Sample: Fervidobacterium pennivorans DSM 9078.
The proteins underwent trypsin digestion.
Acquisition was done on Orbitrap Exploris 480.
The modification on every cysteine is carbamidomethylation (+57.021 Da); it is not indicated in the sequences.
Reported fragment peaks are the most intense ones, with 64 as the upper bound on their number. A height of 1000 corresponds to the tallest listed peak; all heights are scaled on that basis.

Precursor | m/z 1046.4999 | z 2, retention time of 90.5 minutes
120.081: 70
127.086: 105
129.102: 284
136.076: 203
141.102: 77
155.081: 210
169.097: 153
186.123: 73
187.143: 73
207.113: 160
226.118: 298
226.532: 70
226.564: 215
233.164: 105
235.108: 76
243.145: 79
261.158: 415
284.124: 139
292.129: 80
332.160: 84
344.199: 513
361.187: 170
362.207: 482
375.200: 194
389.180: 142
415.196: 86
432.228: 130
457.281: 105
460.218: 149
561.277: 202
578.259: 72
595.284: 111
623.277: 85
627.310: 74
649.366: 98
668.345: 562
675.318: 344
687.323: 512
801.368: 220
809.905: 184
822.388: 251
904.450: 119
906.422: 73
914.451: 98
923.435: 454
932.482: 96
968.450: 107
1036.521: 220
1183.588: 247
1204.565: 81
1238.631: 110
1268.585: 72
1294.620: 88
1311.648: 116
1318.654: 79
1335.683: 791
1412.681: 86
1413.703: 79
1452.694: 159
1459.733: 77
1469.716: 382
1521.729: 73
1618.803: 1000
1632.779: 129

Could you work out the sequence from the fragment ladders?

The precursor is at m/z 1046.4999, its charge is 2+, and its neutral mass is 2090.985 Da.

Reading from the C-terminal end, the y series starts at water plus a proton (19.018):
y2 261.158: +242.140 = a gap consistent with E + L/I, or K + N
y3 375.200: +114.042 = N
y4 561.277: +186.077 = W
y5 675.318: +114.041 = N
y6 822.388: +147.070 = F
y7 923.435: +101.047 = T
y8 1036.521: +113.086 = L/I
y9 1183.588: +147.067 = F
y10 1311.648: +128.060 = Q
y11 1412.681: +101.033 = T
y12 1469.716: +57.035 = G
y13 1632.779: +163.063 = Y
End of the y ladder to MH+: 459.21 = a gap, not read here

From the N-terminus, the b series, with one proton (1.007) as its origin:
b2 235.108: +234.101 = a gap consistent with A + Y, or F + S, or H + P
b3 292.129: +57.021 = G
b4 389.180: +97.051 = P
b5 460.218: +71.038 = A
b6 623.277: +163.059 = Y

Result: <234.101>GPAYGTQFLTFNWN<242.140>, incomplete where a mass is shown. Leu and Ile weigh the same, so both are written L.

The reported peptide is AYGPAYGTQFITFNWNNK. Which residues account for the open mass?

234.101 Da is AY, whose residues add up to 234.100.
242.140 Da is NK, whose residues add up to 242.138.
Its calculated mass is 2090.985 Da, and the precursor gives 2090.985.

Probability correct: 99%
What each peak is: 344.199: internal FIT-H2O | 362.207: internal FIT | 923.435: y7 | 261.158: y2 | 1469.716: y12 | 675.318: y5 | 226.118: internal GPA | 129.102: y1-H2O | 822.388: y6 | 1183.588: y9 | 1036.521: y8 | 136.076: Imm-Y | 561.277: y4 | 375.200: y3 | 361.187: a4 | 207.113: a2 | 1452.694: y12-NH3 | 460.218: b5 | 389.180: b4 | 1632.779: y13 | 1311.648: y10 | 595.284: a6 | 1294.620: y10-NH3 | 1412.681: y11 | 623.277: b6 | 332.160: internal PAY | 292.129: b3 | 243.145: y2-H2O | 235.108: b2 | 120.081: Imm-F